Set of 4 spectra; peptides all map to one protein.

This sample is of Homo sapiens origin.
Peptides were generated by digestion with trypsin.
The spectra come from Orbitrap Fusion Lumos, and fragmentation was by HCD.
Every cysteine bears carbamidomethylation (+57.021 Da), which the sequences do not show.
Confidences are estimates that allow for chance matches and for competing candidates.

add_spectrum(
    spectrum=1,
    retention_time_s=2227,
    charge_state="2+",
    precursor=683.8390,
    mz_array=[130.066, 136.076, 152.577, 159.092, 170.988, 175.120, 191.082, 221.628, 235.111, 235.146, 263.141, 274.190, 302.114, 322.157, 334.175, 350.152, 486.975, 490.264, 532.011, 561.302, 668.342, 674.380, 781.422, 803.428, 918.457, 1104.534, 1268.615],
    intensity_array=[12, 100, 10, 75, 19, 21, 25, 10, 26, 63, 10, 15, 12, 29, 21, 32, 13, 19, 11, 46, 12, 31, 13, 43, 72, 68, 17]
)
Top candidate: VYWDELASEVR
ID confidence: 99%
Annotated peaks: {"175.120": "y1", "274.190": "y2", "490.264": "y4", "561.302": "y5", "674.380": "y6", "803.428": "y7", "918.457": "y8", "1104.534": "y9", "263.141": "b2", "235.146": "a2", "302.114": "WD internal", "322.157": "YW-28 internal", "350.152": "YW internal", "136.076": "immonium Y", "159.092": "immonium W"}

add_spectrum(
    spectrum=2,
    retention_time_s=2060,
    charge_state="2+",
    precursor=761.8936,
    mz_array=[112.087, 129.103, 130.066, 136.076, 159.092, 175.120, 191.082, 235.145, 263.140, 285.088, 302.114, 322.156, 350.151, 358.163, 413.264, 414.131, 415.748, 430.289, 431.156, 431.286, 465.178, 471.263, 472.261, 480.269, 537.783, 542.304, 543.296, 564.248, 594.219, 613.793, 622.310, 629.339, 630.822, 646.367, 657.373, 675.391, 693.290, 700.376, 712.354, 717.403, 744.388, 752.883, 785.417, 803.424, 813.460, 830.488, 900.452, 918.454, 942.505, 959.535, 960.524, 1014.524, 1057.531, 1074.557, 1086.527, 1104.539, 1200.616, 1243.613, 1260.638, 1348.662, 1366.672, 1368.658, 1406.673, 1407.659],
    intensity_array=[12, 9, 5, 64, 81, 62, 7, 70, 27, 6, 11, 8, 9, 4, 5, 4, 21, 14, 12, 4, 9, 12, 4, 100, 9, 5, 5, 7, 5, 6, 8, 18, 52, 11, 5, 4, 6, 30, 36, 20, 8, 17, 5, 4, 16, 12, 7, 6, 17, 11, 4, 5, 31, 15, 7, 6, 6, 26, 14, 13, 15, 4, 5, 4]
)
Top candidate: VYWDELASEVRR
ID confidence: 90%
Annotated peaks: {"175.120": "y1", "430.289": "y3", "646.367": "y5", "717.403": "y6", "830.488": "y7", "415.748": "y7(2+)", "959.535": "y8", "480.269": "y8(2+)", "1074.557": "y9", "537.783": "y9(2+)", "1260.638": "y10", "630.822": "y10(2+)", "712.354": "y11(2+)", "263.140": "b2", "564.248": "b4", "693.290": "b5", "1348.662": "b11", "413.264": "y3-17", "542.304": "y4-17", "629.339": "y5-17", "700.376": "y6-17", "813.460": "y7-17", "942.505": "y8-17", "471.263": "y8-18(2+)", "1057.531": "y9-17", "1243.613": "y10-17", "622.310": "y10-17(2+)", "1406.673": "y11-17", "235.145": "a2", "752.883": "parent-18(2+)", "302.114": "WD internal", "322.156": "YW-28 internal", "350.151": "YW internal", "358.163": "DEL internal", "431.156": "WDE internal", "465.178": "YWD internal", "594.219": "YWDE internal", "112.087": "immonium R-17", "136.076": "immonium Y", "159.092": "immonium W"}

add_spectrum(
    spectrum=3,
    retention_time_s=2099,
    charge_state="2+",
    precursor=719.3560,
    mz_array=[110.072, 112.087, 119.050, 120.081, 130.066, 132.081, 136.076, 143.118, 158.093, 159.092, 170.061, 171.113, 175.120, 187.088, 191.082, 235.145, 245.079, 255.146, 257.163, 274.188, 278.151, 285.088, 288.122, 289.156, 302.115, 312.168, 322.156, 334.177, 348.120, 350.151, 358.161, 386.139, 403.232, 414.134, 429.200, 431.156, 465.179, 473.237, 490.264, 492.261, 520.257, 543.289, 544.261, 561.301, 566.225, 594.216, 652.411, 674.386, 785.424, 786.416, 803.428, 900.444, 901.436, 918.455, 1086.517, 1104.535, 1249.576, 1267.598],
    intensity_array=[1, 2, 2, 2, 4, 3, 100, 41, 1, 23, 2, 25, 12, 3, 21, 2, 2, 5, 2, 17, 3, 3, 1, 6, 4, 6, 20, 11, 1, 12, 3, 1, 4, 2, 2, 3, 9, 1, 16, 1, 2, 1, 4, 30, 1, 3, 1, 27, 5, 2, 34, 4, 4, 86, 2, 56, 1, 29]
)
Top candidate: AVYWDELASEVR
ID confidence: 99%
Annotated peaks: {"175.120": "y1", "274.188": "y2", "403.232": "y3", "490.264": "y4", "561.301": "y5", "674.386": "y6", "803.428": "y7", "918.455": "y8", "1104.535": "y9", "1267.598": "y10", "171.113": "b2", "334.177": "b3", "520.257": "b4", "158.093": "y1-17", "257.163": "y2-17", "473.237": "y4-17", "543.289": "y5-18", "785.424": "y7-18", "900.444": "y8-18", "901.436": "y8-17", "1086.517": "y9-18", "544.261": "y9-17(2+)", "143.118": "a2", "492.261": "a4", "245.079": "DE internal", "288.122": "ASE internal", "302.115": "WD internal", "322.156": "YW-28 internal", "350.151": "YW internal", "358.161": "DEL internal", "429.200": "DELA internal", "431.156": "WDE internal", "465.179": "YWD internal", "112.087": "immonium R-17", "136.076": "immonium Y", "159.092": "immonium W"}

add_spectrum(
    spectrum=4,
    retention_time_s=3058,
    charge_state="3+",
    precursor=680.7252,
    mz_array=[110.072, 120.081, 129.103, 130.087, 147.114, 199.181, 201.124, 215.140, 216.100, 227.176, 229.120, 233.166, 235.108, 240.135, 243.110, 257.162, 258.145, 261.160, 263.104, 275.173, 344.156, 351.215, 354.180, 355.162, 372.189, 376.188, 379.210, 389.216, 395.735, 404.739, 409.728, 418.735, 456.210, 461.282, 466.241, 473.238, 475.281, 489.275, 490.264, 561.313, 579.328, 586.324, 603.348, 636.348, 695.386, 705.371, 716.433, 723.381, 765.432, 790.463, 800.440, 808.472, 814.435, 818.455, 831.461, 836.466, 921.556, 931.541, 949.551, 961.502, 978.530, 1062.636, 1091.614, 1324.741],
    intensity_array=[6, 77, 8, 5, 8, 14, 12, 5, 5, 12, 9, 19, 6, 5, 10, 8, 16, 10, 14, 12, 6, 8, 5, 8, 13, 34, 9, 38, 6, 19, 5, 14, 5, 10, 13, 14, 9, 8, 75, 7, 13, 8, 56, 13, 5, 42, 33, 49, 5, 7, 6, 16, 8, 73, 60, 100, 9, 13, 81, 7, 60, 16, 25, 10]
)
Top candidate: IAGHSLGSLILFDILTNQK
ID confidence: 99%
Annotated peaks: {"147.114": "y1", "275.173": "y2", "389.216": "y3", "490.264": "y4", "603.348": "y5", "716.433": "y6", "831.461": "y7", "978.530": "y8", "1091.614": "y9", "379.210": "b4", "466.241": "b5", "579.328": "b6", "636.348": "b7", "723.381": "b8", "836.466": "b9", "418.735": "b9(2+)", "949.551": "b10", "475.281": "b10(2+)", "1062.636": "b11", "1324.741": "b13", "129.103": "y1-18", "130.087": "y1-17", "257.162": "y2-18", "258.145": "y2-17", "372.189": "y3-17", "473.238": "y4-17", "586.324": "y5-17", "814.435": "y7-17", "961.502": "y8-17", "561.313": "b6-18", "705.371": "b8-18", "818.455": "b9-18", "409.728": "b9-18(2+)", "931.541": "b10-18", "351.215": "a4", "695.386": "a8", "808.472": "a9", "921.556": "a10", "199.181": "LI-28 internal", "201.124": "SL internal", "215.140": "LT internal", "216.100": "TN internal", "227.176": "LI internal", "229.120": "DI internal", "233.166": "LF-28 internal", "235.108": "FD-28 internal", "243.110": "NQ internal", "261.160": "LF internal", "263.104": "FD internal", "344.156": "TNQ internal", "376.188": "LFD internal", "489.275": "ILFD internal", "110.072": "immonium H", "120.081": "immonium F"}

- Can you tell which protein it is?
  Triacylglycerol hydrolase DDHD2 (DDHD2, O94830).

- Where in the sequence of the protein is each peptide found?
  AVYWDELASEVR (100-111), VYWDELASEVR (101-111), VYWDELASEVRR (101-112), IAGHSLGSLILFDILTNQK (347-365).

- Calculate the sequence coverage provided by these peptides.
  They cover 32 of 711 residues (5%).